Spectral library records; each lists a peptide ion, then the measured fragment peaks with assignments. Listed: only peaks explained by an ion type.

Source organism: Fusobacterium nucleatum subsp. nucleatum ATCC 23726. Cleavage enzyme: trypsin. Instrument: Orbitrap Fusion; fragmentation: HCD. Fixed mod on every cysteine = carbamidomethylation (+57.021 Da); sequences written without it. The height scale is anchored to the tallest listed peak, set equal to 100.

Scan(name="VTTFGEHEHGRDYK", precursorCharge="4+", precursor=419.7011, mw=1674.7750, mass=[147.1122, 173.1278, 175.1076, 177.1030, 185.0910, 201.1224, 203.1054, 205.0972, 239.1136, 249.1004, 267.1090, 310.1766, 324.1323, 512.7343, 521.2488, 576.7659, 577.2592, 585.7716, 605.2800, 605.7733, 614.2816, 621.2960, 638.3257, 678.8149, 679.3041, 687.8153, 738.3345, 757.3851, 758.3574, 775.3867, 886.4171, 904.4299, 1041.4976], rel=[29, 44, 44, 12, 15, 17, 18, 10, 10, 14, 31, 61, 30, 10, 41, 9, 9, 12, 14, 14, 77, 11, 48, 18, 17, 48, 9, 10, 19, 100, 15, 55, 12], assignment=["y1+", "a2+", "int. TT-CO", "int. FG-CO", "int. TT-H2O", "b2+", "int. TT", "int. FG", "int. EH-CO", "int. EH-H2O", "int. EH", "y2+", "int. GEH", "y8-NH3++", "y8++", "y9-H2O++", "y9-NH3++", "y9++", "y10-H2O++", "y10-NH3++", "y10++", "y5-NH3+", "y5+", "y11-H2O++", "y11-NH3++", "y11++", "y12++", "y6-H2O+", "y6-NH3+", "y6+", "y7-H2O+", "y7+", "y8+"])
Estimated confidence: confident, 99%